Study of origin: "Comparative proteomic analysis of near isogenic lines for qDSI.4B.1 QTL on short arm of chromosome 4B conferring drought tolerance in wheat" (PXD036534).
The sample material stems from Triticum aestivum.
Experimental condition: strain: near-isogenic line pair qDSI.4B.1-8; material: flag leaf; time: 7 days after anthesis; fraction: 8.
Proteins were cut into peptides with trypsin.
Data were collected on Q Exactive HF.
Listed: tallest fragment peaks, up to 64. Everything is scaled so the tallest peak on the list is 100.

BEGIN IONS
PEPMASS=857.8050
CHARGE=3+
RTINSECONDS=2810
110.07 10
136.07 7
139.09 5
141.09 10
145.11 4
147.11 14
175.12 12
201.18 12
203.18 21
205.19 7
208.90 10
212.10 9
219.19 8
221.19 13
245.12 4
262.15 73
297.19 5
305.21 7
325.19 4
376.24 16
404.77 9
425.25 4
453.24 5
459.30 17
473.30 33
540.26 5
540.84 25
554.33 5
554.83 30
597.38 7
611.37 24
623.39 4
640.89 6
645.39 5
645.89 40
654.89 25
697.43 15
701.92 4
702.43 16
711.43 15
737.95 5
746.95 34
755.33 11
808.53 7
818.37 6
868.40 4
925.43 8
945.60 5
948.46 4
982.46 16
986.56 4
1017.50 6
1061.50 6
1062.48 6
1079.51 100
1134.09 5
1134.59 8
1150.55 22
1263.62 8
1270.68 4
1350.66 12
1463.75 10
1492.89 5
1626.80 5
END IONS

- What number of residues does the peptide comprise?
  It has 19 residues.

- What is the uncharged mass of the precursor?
  By the relation M = (m/z − 1.00728) × 3, M is 2570.393 Da.

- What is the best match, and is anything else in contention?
  1. (+304.21)-AK(+304.21)HYLSLAPGGLGAYSDSR [0.99]

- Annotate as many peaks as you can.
  175.12 = y1 | 262.15 = y2 | 755.33 = y7 | 868.40 = y8 | 925.43 = y9 | 982.46 = y10 | 1079.51 = y11 | 540.26 = y11++ | 1150.55 = y12 | 1263.62 = y13 | 1350.66 = y14 | 1463.75 = y15 | 1626.80 = y16 | 376.24 = b1 | 808.53 = b2 | 404.77 = b2++ | 945.60 = b3 | 473.30 = b3++ | 554.83 = b4++ | 611.37 = b5++ | 654.89 = b6++ | 711.43 = b7++ | 1492.89 = b8 | 746.95 = b8++ | 245.12 = y2-NH3 | 1061.50 = y11-H2O | 1062.48 = y11-NH3 | 645.89 = b6-H2O++ | 702.43 = b7-H2O++ | 737.95 = b8-H2O++ | 212.10 = PGG internal | 325.19 = PGGL internal | 453.24 = PGGLGA internal | 110.07 = imm. H | 136.07 = imm. Y

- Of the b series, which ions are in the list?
  b1, b2, b3, b4, b5, b6, b7 and b8.

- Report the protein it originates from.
  Alanine aminotransferase 2 (CAMPLR22A2D_LOCUS2587, A0A7H4LH89), residues 90 to 108; the same sequence is also encoded elsewhere (other genes: 3).